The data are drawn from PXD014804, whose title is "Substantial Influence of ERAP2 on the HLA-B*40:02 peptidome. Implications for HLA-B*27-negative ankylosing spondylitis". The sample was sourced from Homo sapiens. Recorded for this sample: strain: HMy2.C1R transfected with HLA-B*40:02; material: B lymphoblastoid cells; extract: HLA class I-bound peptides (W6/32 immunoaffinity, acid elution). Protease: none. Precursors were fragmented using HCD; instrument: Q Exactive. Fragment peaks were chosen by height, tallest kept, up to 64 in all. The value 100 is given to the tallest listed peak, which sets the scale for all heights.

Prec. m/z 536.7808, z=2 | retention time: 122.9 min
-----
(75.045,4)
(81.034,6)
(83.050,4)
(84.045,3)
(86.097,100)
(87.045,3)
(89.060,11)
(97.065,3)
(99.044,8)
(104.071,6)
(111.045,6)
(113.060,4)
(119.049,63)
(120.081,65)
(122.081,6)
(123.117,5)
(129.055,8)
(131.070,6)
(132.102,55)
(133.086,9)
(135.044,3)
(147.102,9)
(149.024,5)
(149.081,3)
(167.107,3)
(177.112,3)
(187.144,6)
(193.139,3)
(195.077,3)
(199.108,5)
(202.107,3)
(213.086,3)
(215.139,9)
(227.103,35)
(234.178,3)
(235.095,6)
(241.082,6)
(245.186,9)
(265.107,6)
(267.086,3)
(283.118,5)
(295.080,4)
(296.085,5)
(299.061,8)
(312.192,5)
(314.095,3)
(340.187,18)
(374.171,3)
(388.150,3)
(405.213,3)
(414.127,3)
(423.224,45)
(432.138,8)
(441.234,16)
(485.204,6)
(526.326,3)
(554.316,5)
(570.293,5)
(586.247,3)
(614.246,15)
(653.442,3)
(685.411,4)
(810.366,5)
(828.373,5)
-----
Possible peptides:
1) (pyro)-QEFPEITIL, very high
PTMs: cyclisation to pyroglutamate on the N-terminus | Formula: C51H77N9O16 | Precursor error: -1.7 ppm | From protein: Uracil phosphoribosyltransferase homolog (UPRT, Q96BW1) | Residues: 281-289 | Species: Homo sapiens | Observed mass: 1071.547 Da
Assignments: 132.102 -> y1, 245.186 -> y2, 685.411 -> y6, 241.082 -> b2, 388.150 -> b3, 485.204 -> b4, 614.246 -> b5, 828.373 -> b7, 810.366 -> b7-H2O, 84.045 -> a1, 213.086 -> a2, 586.247 -> a5, 187.144 -> internal IT-CO, 199.108 -> internal PE-CO, 215.139 -> internal IT, 227.103 -> internal PE, 340.187 -> internal PEI, 374.171 -> internal EFP, 441.234 -> internal PEIT, 554.316 -> internal PEITI, 86.097 -> Imm-L/I, 120.081 -> Imm-F